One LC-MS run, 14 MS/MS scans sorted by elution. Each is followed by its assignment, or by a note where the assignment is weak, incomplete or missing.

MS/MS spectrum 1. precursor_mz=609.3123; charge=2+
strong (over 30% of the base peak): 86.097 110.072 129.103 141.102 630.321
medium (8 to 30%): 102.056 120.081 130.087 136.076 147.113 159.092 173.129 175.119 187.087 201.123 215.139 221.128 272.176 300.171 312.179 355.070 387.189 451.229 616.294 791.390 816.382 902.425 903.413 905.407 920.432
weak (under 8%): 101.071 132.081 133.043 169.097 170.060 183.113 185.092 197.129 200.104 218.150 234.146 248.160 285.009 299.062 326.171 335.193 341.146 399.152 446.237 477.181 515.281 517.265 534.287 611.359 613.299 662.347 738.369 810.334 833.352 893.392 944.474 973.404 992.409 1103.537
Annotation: y(1) +K = 147.113, y(5) = 446.237, y(7) +PS = 630.321, y(9) +GE = 816.382, y(10) +S = 903.413, y(12) +SL = 1103.537, b(2) +IS = 201.123, y(1)-H2O = 129.103, y(1)-NH3 = 130.087, y(7)-NH3 = 613.299, b(2)-H2O = 183.113, a(2) = 173.129, int(LSGE) = 387.189, imm(L/I) = 86.097, imm(E) = 102.056
Peptide: ISLSGEPSGGANK selected as M+1, secure
Modified residues: none | Monoisotopic mass: 1215.6095 Da | Backbone bonds with an ion: 7 of 12 | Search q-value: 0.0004 | Neutral mass: 1216.610 Da (M+1 peak)

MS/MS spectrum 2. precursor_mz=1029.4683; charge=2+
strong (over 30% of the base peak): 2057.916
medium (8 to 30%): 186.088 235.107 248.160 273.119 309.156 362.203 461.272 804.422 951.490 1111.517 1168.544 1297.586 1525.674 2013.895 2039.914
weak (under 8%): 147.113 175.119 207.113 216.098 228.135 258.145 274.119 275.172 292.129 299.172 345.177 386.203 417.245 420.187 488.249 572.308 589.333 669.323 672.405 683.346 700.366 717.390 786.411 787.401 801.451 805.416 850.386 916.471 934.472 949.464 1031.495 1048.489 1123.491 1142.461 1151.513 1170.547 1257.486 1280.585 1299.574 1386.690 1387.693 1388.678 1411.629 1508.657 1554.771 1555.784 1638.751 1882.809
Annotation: y(1) +R = 175.119, y(3) +LE = 417.245, y(6) +AAL = 672.405, y(7) +E = 801.451, y(8) +D = 916.471, y(9) +D = 1031.495, b(11) = 1142.461, b(12) +D = 1257.486, precursor = 2057.916
Peptide: TTTTNTQAEGDDEAALLER with a sodium ion in place of a proton (+21.982 Da) (unlocalised), uncertain
Neutral mass: 2056.922 Da

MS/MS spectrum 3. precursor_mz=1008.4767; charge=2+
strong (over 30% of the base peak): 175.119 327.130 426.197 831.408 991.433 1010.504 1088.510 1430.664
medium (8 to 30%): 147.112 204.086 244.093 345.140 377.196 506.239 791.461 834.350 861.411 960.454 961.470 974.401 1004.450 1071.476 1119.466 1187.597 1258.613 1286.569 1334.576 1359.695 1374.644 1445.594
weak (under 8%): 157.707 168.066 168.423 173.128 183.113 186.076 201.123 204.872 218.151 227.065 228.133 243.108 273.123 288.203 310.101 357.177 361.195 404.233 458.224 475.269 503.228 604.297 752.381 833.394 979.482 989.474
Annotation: y(1) +R = 175.119, y(2) +W = 361.195, y(7) = 831.408, y(8) +E = 960.454, y(9) +Q = 1088.510, y(11) +AV = 1258.613, y(13) +GD = 1430.664, y(9)-NH3 = 1071.476, int(GDA) = 244.093, int(VQE) = 357.177
Peptide: VASGGGGVGDAVQEPTTGNWR selected as M+1, probable
Modified residues: none | Monoisotopic mass: 2013.9504 Da | Backbone bonds with an ion: 7 of 20 | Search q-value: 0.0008 | Neutral mass: 2014.939 Da (M+1 peak)

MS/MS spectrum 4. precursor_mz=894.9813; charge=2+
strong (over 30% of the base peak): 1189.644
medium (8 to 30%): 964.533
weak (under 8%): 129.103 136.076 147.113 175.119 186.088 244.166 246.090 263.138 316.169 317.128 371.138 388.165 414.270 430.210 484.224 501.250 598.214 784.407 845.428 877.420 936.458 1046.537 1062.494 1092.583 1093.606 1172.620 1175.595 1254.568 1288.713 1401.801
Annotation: y(1) +R = 175.119, y(9) = 964.533, y(11) +GA = 1092.583, y(12) +P = 1189.644, y(13) +V = 1288.713, y(14) +L = 1401.801, b(2) +AN = 186.088, b(3) +M = 317.128, b(4) +A = 388.165, b(5) +L = 501.250, y(12)-NH3 = 1172.620, b(4)-NH3 = 371.138, b(5)-NH3 = 484.224, int(NM) = 246.090, int(MAL) = 316.169, int(NMAL) = 430.210
Peptide: ANMALVPGAPSHGQLVAR, probable
Modified residues: none | Monoisotopic mass: 1787.9465 Da | Error: +0.9 ppm | Backbone bonds with an ion: 8 of 17 | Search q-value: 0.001 | Neutral mass: 1787.948 Da

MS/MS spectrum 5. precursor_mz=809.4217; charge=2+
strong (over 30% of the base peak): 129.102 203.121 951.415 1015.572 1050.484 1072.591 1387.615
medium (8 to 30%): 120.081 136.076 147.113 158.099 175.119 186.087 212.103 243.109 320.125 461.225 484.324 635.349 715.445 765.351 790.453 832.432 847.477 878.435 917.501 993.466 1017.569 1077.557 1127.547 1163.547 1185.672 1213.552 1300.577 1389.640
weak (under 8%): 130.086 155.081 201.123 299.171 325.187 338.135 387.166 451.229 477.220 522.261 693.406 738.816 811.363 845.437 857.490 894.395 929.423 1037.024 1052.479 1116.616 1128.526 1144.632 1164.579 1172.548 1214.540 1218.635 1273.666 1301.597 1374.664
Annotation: y(1) +R = 175.119, y(7) = 693.406, y(8) +P = 790.453, y(9) +G = 847.477, y(11) +PA = 1015.572, y(12) +G = 1072.591, y(13) +I = 1185.672
Peptide: GSTGEIGPAGPPGPPGLR selected as M+1, probable
Modified residues: none | Monoisotopic mass: 1615.8318 Da | Backbone bonds with an ion: 7 of 17 | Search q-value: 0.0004 | Taxon: Ovis aries | Neutral mass: 1616.829 Da (M+1 peak)

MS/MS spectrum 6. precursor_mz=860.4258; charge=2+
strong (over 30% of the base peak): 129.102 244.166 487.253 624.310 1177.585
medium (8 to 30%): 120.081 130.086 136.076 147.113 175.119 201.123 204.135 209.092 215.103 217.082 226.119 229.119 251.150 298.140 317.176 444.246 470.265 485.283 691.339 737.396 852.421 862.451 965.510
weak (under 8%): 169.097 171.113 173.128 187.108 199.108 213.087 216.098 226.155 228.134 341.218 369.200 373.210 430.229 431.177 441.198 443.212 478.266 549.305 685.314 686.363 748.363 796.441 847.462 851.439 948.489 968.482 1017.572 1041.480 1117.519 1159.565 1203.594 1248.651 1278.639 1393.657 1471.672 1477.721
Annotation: y(1) +K = 147.113, y(2) +P = 244.166, y(4) +SF = 478.266, y(5) +A = 549.305, y(8) +ANL = 847.462, y(10) +GI = 1017.572, y(11) +C[Carbamidomethyl] = 1177.585, y(12) +A = 1248.651, y(14) +N[Deamidated]N = 1477.721, y(1)-H2O = 129.102, y(1)-NH3 = 130.086, y(2)-H2O = 226.155, b(2)-NH3 = 226.119, precursor-H2O++ = 851.439, imm(F) = 120.081
Peptide: NKN[Deamidated]NAC[Carbamidomethyl]GIANLASFPK, uncertain; NKNN[Deamidated]AC[Carbamidomethyl]GIANLASFPK, uncertain
Taxon: Ovis aries | Neutral mass: 1718.837 Da

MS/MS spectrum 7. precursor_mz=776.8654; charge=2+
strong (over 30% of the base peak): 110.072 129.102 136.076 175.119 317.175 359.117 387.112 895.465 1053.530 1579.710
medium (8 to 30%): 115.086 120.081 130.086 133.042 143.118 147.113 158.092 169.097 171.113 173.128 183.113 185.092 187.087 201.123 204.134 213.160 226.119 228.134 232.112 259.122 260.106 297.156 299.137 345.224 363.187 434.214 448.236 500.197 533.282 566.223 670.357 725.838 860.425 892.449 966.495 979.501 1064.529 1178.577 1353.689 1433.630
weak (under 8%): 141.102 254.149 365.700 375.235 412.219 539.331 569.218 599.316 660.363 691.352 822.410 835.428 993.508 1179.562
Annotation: y(1) +K = 147.113, y(3) +SE = 363.187, y(5) +HV = 599.316, y(6) +A = 670.357, y(8) +PQ = 895.465, y(8)++ = 448.236, y(9) +A = 966.495, y(10) +S = 1053.530, b(3) +C[Pyro-carbamidomethyl]GW = 387.112, b(4) +L = 500.197, y(1)-H2O = 129.102, y(1)-NH3 = 130.086, b(5)-H2O = 569.218, a(3) = 359.117, int(APQ) = 297.156, int(PQAH) = 434.214, int(PQAHV) = 533.282, imm(H) = 110.072
Peptide: C[Pyro-carbamidomethyl]GWLSAPQAHVSEK, favoured
Neutral mass: 1551.716 Da

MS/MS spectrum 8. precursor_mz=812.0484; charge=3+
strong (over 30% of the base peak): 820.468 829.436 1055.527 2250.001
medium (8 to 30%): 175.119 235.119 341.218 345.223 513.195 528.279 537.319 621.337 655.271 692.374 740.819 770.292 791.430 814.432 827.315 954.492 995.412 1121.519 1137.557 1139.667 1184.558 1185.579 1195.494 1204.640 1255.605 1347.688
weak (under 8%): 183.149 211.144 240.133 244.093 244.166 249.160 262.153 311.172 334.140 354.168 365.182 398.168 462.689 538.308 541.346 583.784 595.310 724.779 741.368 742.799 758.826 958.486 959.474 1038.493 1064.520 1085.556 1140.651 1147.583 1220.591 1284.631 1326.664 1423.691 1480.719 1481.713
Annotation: y(1) +R = 175.119, y(3) +GL = 345.223, y(5) +FE = 621.337, y(5)++ = 311.172, y(6) +A = 692.374, y(7) +H = 829.436, y(8) +E = 958.486, y(9) +P = 1055.527, y(10) +E = 1184.558, y(11) +A = 1255.605, y(12) +A = 1326.664, y(13) +P = 1423.691, y(14) +G = 1480.719, y(22) = 2250.001, y(9)-NH3 = 1038.493, y(10)-H2O++ = 583.784, b(23)-H2O++ = 1121.519, int(LP-CO) = 183.149, int(LP) = 211.144, int(PAA) = 240.133, int(QD) = 244.093, int(FEG) = 334.140, int(PN[Deamidated]GQ) = 398.168, int(PN[Deamidated]GQD) = 513.195, y(14) M+1 = 1481.713
Peptide: ALPN[Deamidated]GQDAADGPAAEPEHAFEGLR, favoured; ALPNGQDAADGPAAEPEHAFEGLR selected as M+1, outside chance
Neutral mass: 2433.123 Da

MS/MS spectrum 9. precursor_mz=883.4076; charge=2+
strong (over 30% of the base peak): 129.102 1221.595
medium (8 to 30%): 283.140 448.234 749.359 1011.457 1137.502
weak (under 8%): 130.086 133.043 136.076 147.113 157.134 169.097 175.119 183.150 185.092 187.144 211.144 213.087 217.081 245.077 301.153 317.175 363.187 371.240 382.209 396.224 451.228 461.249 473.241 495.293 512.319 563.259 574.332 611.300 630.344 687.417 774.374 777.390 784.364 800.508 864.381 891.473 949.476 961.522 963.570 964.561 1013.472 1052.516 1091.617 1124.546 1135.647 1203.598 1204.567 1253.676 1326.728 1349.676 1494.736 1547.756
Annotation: y(1) +R = 175.119, y(3) +LC[Carbamidomethyl] = 448.234, y(4) +D = 563.259, y(6) +SV = 749.359, y(7) +D = 864.381, y(8) +F = 1011.457, y(9) +I = 1124.546, y(10) +P = 1221.595, y(10)++ = 611.300, y(11) +K = 1349.676, b(2) +DE = 245.077, y(10)-NH3 = 1204.567, a(2) = 217.081, int(PI-CO) = 183.150, int(PI) = 211.144, int(N[Deamidated]GK) = 301.153, int(PIFD) = 473.241, imm(C(cam)) = 133.043
Peptide: DEN[Deamidated]GKPIFDSVDLC[Carbamidomethyl]R, probable
Modified residues: deamidation on N3 and carbamidomethylation on C14 | Monoisotopic mass: 1764.7989 Da | Error: +1.0 ppm | Backbone bonds with an ion: 10 of 14 | Neutral mass: 1764.801 Da

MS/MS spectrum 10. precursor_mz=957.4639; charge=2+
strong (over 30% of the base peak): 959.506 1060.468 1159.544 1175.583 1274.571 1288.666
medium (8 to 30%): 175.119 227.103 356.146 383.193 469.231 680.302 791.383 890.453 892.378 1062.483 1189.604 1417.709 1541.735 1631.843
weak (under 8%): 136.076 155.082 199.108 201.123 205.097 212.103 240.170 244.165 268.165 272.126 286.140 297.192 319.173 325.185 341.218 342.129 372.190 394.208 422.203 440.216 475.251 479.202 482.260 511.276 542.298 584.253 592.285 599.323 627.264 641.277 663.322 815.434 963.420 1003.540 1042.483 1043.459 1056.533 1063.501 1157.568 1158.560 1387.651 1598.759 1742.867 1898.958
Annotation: y(1) +R = 175.119, y(3) +GS = 319.173, y(4) +C[Carbamidomethyl] = 479.202, y(5) +L = 592.285, y(6) +A = 663.322, y(7) +Q = 791.383, y(8) +V = 890.453, y(9) +I = 1003.540, b(3) +VGD = 272.126, b(6) +PEE = 627.264, y(11)-NH3 = 1157.568
Peptide: VGDPEELNGIVQALC[Carbamidomethyl]GSR, probable
Modified residues: carbamidomethylation on C15 | Monoisotopic mass: 1912.9313 Da | Error: -9.4 ppm | Backbone bonds with an ion: 10 of 17 | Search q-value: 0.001 | Neutral mass: 1912.913 Da

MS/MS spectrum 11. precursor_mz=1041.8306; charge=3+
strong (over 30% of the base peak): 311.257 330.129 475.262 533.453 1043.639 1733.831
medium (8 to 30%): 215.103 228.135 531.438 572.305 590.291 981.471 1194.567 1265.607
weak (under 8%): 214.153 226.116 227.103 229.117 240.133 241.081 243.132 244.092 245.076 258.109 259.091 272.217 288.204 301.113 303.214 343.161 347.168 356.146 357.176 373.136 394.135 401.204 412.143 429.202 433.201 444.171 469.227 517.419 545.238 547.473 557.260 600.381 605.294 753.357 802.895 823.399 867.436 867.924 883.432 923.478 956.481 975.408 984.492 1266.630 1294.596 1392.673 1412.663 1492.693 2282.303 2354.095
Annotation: y(2) +RK = 303.214, y(4) +GD = 475.262, y(5) +N[Deamidated] = 590.291, y(6) +Y = 753.357, y(8) +EV = 981.471, y(11) +GGV = 1194.567, y(12) +A = 1265.607, y(16) = 1733.831, y(16)++ = 867.436, b(2) +DV = 215.103, b(3) +D = 330.129, b(4) +V = 429.202, b(5) +Q = 557.260, a(4) = 401.204, int(DVQ) = 343.161, int(PEE) = 356.146, int(QID) = 357.176, int(DQE) = 373.136, int(DQEA) = 444.171
Peptide: DVDVQIDQEAYLPEEIAGGVEVYN[Deamidated]GDRK selected as M+1, uncertain
Neutral mass: 3122.470 Da (M+1 peak)

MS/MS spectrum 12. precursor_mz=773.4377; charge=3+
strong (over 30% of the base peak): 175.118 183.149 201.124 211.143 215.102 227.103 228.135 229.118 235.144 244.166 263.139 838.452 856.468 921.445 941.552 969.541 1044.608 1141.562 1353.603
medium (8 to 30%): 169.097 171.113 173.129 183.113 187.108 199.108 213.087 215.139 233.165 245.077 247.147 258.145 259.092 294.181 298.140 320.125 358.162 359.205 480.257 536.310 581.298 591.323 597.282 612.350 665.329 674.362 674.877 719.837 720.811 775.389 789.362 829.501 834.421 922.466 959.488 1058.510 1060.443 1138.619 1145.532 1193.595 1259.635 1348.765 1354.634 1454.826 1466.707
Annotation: y(5) = 612.350, y(10) = 1138.619, y(12) +PL = 1348.765, y(12)++ = 674.877, b(9) = 856.468, b(10) +I = 969.541, b(9)-H2O = 838.452, a(10) = 941.552
Peptide: RQGGLGSISIPLLADLNHQISK selected as M+1, uncertain
Neutral mass: 2317.291 Da (M+1 peak)

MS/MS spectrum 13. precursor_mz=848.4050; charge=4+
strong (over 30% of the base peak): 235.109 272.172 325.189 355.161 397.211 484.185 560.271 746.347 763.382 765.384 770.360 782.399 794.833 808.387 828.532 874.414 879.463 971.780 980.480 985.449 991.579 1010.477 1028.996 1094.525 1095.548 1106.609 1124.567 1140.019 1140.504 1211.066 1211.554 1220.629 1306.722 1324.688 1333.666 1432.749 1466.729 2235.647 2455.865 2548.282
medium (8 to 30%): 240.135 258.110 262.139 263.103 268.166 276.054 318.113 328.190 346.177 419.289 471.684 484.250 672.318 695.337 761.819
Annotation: y(2) +PR = 272.172, y(8) = 980.480, y(9) +N = 1094.525, y(13)++ = 770.360, y(15)++ +HA = 874.414, y(19)++ = 1140.019, y(21)++ +AA = 1211.066, b(3) +LVD = 328.190, y(6)-NH3 = 763.382
Peptide: LVDPLGEMLAASWEEHATC[Carbamidomethyl]LANAEEEHLPR selected as M+2, probable
Modified residues: carbamidomethylation on C19 | Monoisotopic mass: 3387.5864 Da | Backbone bonds with an ion: 8 of 29 | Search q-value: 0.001 | Neutral mass: 3389.591 Da (M+2 peak)

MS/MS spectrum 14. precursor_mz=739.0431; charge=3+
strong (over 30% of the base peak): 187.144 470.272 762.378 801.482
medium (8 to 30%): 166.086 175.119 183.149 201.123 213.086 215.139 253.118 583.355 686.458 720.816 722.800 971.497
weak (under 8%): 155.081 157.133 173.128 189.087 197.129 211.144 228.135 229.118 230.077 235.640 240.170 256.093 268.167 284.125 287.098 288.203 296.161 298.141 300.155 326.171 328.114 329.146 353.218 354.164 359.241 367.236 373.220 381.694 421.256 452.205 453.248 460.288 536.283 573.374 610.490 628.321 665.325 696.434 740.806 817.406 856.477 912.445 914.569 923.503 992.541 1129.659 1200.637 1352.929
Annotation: y(1) +R = 175.119, y(3) +FV = 421.256, y(4) +D = 536.283, y(5) +E = 665.325, y(6) +P = 762.378, y(6)++ = 381.694, y(10) = 1200.637, b(2) +ND = 230.077, b(3) +V = 329.146
Peptide: NDVLDALGVDPDLLPEDFVR selected as M+3, probable
Modified residues: none | Monoisotopic mass: 2211.1059 Da | Backbone bonds with an ion: 8 of 19 | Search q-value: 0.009 | Neutral mass: 2214.107 Da (M+3 peak)
Probably co-isolated: DGNASGTTLLEALDC[Carbamidomethyl]ILPPTR (3+, m/z 738.71): b(3) = 287.098, y(3) = 373.220, y(4) = 470.272, y(5) = 583.355, y(7) = 856.477, y(8) = 971.497

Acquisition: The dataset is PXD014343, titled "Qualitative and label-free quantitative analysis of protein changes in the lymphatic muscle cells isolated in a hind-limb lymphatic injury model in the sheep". Sample source (organism): Ovis aries. In a sheep model of lymphatic injury, one of two parallel hind-limb lymphatic collecting vessels was ligated while the contralateral limb served as internal control. Lymphatic muscle cells were grown out from remodeled and control vessels, pooled by leg of origin across three sheep, and compared by label-free bottom-up proteomics to assess mitochondrial dysfunction and oxidative stress. The enzyme used for digestion was trypsin. Note that the instrument was Q Exactive.